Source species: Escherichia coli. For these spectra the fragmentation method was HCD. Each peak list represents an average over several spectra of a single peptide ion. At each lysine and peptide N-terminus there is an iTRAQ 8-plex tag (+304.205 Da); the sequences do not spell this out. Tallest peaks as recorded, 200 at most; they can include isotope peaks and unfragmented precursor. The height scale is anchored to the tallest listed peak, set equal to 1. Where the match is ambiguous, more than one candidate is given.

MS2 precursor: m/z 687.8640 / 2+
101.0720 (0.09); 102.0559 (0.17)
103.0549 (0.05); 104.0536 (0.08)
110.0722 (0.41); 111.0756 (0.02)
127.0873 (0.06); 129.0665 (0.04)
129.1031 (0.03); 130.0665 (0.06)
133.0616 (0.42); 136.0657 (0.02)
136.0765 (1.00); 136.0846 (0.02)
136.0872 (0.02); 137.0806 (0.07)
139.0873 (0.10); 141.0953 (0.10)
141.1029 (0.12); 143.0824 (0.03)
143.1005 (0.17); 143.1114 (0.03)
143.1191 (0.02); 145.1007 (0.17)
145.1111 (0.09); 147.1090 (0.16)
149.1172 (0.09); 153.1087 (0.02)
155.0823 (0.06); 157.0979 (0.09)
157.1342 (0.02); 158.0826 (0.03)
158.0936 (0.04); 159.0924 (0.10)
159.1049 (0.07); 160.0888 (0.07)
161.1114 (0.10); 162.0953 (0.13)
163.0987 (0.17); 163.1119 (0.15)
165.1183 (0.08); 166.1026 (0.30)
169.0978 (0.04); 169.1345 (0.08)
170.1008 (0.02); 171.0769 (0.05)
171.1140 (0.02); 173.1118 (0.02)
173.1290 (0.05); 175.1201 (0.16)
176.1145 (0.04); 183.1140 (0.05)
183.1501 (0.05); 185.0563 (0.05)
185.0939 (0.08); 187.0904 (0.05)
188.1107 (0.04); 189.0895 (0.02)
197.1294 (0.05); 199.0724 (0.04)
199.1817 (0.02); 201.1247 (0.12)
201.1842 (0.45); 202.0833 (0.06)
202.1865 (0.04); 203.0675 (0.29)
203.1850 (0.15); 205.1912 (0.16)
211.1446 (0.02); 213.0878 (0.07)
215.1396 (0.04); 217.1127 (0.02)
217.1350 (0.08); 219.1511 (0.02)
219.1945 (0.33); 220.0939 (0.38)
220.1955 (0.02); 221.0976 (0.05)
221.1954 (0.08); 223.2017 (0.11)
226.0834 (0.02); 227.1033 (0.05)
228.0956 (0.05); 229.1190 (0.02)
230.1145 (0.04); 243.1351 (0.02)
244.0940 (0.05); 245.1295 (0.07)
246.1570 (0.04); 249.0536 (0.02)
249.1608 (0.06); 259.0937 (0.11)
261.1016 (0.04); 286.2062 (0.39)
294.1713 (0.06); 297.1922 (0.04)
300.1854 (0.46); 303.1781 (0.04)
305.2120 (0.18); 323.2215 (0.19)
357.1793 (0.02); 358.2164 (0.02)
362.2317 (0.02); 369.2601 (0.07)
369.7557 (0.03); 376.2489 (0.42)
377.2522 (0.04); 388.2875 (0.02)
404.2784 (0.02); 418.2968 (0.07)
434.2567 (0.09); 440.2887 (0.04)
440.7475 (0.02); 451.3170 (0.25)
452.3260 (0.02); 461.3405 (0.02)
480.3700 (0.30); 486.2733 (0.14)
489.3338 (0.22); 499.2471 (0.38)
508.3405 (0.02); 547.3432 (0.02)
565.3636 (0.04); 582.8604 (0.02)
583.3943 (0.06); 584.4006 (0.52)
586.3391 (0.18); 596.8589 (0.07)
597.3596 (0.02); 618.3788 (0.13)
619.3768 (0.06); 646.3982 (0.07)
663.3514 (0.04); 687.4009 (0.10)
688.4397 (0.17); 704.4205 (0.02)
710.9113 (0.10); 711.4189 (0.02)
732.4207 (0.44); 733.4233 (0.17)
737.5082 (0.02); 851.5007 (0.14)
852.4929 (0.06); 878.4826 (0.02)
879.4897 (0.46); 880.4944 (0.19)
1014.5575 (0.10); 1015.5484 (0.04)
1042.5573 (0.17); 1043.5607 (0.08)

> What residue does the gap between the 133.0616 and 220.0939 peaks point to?
The two peaks differ by 87.0323; this matches serine (S), residue mass 87.0320.

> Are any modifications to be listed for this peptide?
None to report.

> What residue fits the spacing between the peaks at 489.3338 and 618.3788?
gap=129.0450; residue=glutamate (E); residue mass=129.0426

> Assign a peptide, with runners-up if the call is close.
AIENFYISN (near certain, 99%)

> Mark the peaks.
m/z 102.0559: immonium E
m/z 133.0616: y1
m/z 136.0765: immonium Y
m/z 137.0806: immonium Y 13C
m/z 202.0833: y2-H2O
m/z 203.0675: y2-NH3
m/z 220.0939: y2
m/z 221.0976: y2 13C
m/z 305.2120: tag ion
m/z 357.1793: internal-IEN
m/z 376.2489: b1
m/z 377.2522: b1 13C
m/z 461.3405: a2
m/z 489.3338: b2
m/z 618.3788: b3
m/z 619.3768: b3 13C
m/z 704.4205: a4
m/z 732.4207: b4
m/z 733.4233: b4 13C
m/z 851.5007: a5
m/z 852.4929: a5 13C
m/z 879.4897: b5
m/z 880.4944: b5 13C
m/z 1014.5575: a6
m/z 1015.5484: a6 13C
m/z 1042.5573: b6
m/z 1043.5607: b6 13C

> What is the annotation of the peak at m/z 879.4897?
m/z 879.4897 is identified as b5, representing the first 5 residues (AIENF), charge 1+.

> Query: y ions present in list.
y1 and y2.

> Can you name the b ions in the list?
b1, b2, b3, b4, b5 and b6.